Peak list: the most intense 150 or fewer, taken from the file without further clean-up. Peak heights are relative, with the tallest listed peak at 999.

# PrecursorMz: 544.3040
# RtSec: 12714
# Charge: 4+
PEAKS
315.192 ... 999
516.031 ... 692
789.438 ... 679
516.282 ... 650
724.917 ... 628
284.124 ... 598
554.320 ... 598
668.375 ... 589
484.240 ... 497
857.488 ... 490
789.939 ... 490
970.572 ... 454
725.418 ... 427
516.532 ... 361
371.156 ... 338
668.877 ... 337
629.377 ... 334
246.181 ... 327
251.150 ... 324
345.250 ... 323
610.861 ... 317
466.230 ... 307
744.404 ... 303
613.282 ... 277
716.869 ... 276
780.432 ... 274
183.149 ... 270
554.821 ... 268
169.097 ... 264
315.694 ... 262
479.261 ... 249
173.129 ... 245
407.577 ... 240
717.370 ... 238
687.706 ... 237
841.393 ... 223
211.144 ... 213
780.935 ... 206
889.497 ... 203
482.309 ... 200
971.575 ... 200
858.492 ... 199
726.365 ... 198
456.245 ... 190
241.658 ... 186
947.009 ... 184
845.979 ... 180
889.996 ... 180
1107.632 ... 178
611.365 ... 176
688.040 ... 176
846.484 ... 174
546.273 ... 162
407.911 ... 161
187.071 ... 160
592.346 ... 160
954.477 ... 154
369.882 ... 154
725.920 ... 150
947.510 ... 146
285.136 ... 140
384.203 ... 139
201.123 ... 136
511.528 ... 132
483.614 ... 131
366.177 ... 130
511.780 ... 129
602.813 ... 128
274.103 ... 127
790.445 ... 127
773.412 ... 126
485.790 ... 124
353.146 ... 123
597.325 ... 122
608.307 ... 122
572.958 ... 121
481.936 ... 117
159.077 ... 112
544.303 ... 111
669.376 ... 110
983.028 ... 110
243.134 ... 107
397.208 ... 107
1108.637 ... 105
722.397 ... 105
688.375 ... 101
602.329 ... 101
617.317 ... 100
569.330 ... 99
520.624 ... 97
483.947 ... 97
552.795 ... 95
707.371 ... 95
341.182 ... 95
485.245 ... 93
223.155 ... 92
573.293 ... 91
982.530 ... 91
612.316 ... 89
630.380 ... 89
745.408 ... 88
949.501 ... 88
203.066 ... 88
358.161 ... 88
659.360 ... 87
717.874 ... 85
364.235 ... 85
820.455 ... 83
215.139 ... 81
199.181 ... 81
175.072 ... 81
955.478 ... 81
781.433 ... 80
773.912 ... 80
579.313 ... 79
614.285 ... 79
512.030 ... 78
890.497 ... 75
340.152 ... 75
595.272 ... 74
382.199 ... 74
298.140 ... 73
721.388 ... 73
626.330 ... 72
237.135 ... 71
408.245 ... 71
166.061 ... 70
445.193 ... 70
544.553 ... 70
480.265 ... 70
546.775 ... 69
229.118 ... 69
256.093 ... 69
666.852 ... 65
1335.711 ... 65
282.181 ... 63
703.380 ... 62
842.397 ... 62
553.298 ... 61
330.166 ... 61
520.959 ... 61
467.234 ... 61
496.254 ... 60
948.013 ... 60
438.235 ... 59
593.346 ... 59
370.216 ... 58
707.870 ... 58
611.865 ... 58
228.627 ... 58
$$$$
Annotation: 159.077 is internal AD-CO | 169.097 is internal PA | 173.129 is y3^2 | 175.072 is internal DS-CO | 183.149 is a2 | 187.071 is internal AD | 201.123 is internal SL | 203.066 is internal DS | 211.144 is b2 | 215.139 is internal LE-CO | 223.155 is internal LH-CO | 229.118 is internal ID | 237.135 is internal HV | 241.658 is y4^2 | 243.134 is internal LE | 246.181 is y2 | 251.150 is internal LH | 256.093 is internal ADS-H2O | 274.103 is internal ADS | 282.181 is b3 | 284.124 is internal PAD | 285.136 is internal FH | 315.192 is y5^2 | 315.694 is y5^2 isotope | 330.166 is internal SLE | 340.152 is internal EID-H2O | 345.250 is y3 | 358.161 is internal EID | 364.235 is internal LHL | 366.177 is internal DLH | 369.882 is y9^3 | 370.216 is y9^3 isotope | 371.156 is internal PADS | 384.203 is internal FHV | 397.208 is b4 | 407.577 is y10^3 | 407.911 is y10^3 isotope | 408.245 is y10^3 2nd isotope | 445.193 is internal DSLE | 456.245 is a5 | 466.230 is b5-H2O | 467.234 is b5-H2O isotope | 479.261 is internal IDLH | 480.265 is internal IDLH isotope | 482.309 is y4 | 483.614 is y12^3 | 483.947 is y12^3 isotope | 484.240 is b5 | 485.245 is b5 isotope | 485.790 is y8^2 | 516.031 is y18^4 | 516.282 is y18^4 isotope | 516.532 is y18^4 2nd isotope | 544.303 is p^4 | 544.553 is p^4 isotope | 554.320 is y9^2 | 554.821 is y9^2 isotope | 569.330 is a6 | 579.313 is b6-H2O | 597.325 is b6 | 602.813 is b11^2 | 610.861 is y10^2 | 611.365 is y10^2 isotope | 611.865 is y10^2 2nd isotope | 613.282 is internal PADSLE | 614.285 is internal PADSLE isotope | 629.377 is y5 | 630.380 is y5 isotope | 659.360 is b12^2 | 668.375 is y11^2 | 668.877 is y11^2 isotope | 669.376 is y11^2 2nd isotope | 687.706 is y18^3 | 688.040 is y18^3 isotope | 688.375 is y18^3 2nd isotope | 724.917 is y12^2 | 725.418 is y12^2 isotope | 725.920 is y12^2 2nd isotope | 726.365 is b7 | 744.404 is y6 | 745.408 is y6 isotope | 773.412 is b14^2 | 773.912 is b14^2 isotope | 780.432 is y13-H2O^2 | 780.935 is y13-H2O^2 isotope | 781.433 is y13-H2O^2 2nd isotope | 789.438 is y13^2 | 789.939 is y13^2 isotope | 790.445 is y13^2 2nd isotope | 845.979 is y14^2 | 846.484 is y14^2 isotope | 857.488 is y7 | 858.492 is y7 isotope | 889.497 is y15^2 | 889.996 is y15^2 isotope | 890.497 is y15^2 2nd isotope | 947.009 is y16^2 | 947.510 is y16^2 isotope | 948.013 is y16^2 2nd isotope | 954.477 is b9 | 955.478 is b9 isotope | 970.572 is y8 | 971.575 is y8 isotope | 982.530 is y17^2 | 983.028 is y17^2 isotope | 1107.632 is y9 | 1108.637 is y9 isotope
Proposed sequence: LPADSLEIDLHLLDFHVVK (confidence 0.99)
Molecular formula: C101H160N24O29
Calculated monoisotopic mass: 2173.1783 Da
Explained intensity: 84%
Stretches of unproven order: V18-K19

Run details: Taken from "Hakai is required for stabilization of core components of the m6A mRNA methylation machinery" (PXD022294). The sample was obtained from Drosophila melanogaster. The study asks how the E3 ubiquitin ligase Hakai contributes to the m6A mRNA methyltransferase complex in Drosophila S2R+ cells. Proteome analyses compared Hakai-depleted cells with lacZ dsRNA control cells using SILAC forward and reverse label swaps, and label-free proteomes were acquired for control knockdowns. Conditions of this sample: strain: S2R+; material: cells; genotype: control knockdown (lacZ dsRNA). Digest: trypsin. The instrument was Q Exactive Plus, and the fragmentation method was HCD.